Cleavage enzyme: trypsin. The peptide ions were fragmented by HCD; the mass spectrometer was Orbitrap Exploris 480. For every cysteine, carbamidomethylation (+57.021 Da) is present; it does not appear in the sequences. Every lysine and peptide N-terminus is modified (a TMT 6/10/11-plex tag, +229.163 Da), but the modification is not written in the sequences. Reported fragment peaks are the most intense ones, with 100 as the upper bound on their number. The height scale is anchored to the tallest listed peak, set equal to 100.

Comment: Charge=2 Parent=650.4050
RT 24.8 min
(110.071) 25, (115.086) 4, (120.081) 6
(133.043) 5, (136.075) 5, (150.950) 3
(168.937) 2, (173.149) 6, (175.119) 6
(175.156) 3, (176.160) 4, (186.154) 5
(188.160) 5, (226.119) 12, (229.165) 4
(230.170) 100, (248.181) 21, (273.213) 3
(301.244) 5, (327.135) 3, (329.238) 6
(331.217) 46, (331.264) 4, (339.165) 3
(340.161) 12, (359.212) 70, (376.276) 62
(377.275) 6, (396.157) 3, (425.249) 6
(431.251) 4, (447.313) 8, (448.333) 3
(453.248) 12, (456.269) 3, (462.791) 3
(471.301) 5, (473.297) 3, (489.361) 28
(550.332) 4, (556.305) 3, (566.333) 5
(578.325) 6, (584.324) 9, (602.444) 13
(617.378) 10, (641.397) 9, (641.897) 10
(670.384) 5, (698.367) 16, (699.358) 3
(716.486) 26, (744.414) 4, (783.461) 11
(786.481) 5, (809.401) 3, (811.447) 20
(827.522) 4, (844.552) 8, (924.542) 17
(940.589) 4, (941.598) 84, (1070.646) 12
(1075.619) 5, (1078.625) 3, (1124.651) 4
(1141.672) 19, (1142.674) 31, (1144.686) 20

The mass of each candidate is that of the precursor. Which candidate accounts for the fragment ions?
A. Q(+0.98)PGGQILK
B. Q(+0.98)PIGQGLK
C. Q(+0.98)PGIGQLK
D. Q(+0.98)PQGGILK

The peptide is Q(+0.98)PQGGILK (D).

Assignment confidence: almost certain, 99%
Annotation:
* 226.119 = internal PQ
* 230.170 = tag ion
* 331.217 = a1
* 340.161 = internal PQGG
* 359.212 = b1
* 376.276 = y1
* 453.248 = internal PQGGI
* 456.269 = b2
* 462.791 = y7-NH3 2+
* 471.301 = y7 2+
* 489.361 = y2
* 566.333 = internal PQGGIL
* 584.324 = b3
* 602.444 = y3
* 641.397 = prec-H2O 2+
* 641.897 = prec-NH3 2+
* 698.367 = b5
* 716.486 = y5
* 783.461 = a6
* 811.447 = b6
* 827.522 = y6-NH3
* 844.552 = y6
* 924.542 = b7
* 941.598 = y7